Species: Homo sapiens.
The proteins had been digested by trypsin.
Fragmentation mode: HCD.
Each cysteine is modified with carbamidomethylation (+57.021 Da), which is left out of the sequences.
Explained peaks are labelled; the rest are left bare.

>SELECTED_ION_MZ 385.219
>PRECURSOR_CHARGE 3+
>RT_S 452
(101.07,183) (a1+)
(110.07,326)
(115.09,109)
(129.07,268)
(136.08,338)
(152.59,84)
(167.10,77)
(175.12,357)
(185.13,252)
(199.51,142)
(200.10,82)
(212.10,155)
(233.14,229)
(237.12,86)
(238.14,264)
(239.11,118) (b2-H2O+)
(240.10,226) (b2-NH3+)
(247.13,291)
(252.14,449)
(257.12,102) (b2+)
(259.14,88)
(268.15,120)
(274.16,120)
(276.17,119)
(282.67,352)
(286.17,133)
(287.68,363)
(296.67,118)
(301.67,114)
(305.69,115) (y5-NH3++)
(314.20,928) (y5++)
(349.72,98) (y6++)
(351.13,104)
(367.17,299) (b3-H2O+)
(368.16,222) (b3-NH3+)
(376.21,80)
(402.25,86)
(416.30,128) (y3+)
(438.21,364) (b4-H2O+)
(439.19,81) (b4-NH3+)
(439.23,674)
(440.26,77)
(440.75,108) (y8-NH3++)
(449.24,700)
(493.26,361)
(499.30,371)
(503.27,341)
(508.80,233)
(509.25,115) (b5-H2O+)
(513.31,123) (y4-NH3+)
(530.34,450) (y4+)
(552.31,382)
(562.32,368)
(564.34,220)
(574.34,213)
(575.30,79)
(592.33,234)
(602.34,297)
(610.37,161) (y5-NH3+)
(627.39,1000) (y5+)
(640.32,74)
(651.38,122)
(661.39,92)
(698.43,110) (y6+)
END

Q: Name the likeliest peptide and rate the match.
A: QQQAAPNLRK, very high, 99%

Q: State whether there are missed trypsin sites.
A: Yes, 1: after R9.

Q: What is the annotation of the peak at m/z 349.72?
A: m/z 349.72 is identified as y6++, representing the last 6 residues (APNLRK), charge 2+.

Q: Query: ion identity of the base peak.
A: At m/z 627.39: y5+, corresponding to the last 5 residues (PNLRK), charge 1+.

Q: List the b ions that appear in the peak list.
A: b2.